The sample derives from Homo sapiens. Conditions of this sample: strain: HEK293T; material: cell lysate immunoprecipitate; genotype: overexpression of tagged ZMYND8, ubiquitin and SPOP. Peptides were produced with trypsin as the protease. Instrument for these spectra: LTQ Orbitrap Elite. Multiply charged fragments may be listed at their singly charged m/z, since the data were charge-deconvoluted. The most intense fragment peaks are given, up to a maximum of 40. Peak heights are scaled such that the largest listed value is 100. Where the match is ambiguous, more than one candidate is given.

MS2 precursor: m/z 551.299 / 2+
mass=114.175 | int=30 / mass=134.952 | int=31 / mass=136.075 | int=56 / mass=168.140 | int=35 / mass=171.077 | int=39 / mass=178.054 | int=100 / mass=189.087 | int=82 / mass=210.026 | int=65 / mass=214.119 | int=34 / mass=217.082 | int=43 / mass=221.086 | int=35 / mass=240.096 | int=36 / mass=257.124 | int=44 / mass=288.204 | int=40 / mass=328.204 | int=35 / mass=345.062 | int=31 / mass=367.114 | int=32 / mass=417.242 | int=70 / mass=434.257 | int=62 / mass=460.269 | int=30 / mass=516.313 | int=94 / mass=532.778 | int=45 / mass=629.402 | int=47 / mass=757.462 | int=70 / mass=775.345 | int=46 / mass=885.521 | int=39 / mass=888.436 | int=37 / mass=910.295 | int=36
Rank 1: SEQQLVELR 99%
Calculated monoisotopic mass: 1100.5826 Da
Intensity explained: 44%
Cleavages seen: 6 of 8
Protein match: Spermatogenesis-associated serine-rich protein 2 (SPATS2, Q86XZ4)
Organism: Homo sapiens
Measured neutral mass: 1100.583 Da
Peak annotations: 189.087 a2, 217.082 b2, 257.124 int QQ, 288.204 y2, 417.242 y3, 434.257 y7-H2O++, 516.313 y4, 629.402 y5, 757.462 y6, 885.521 y7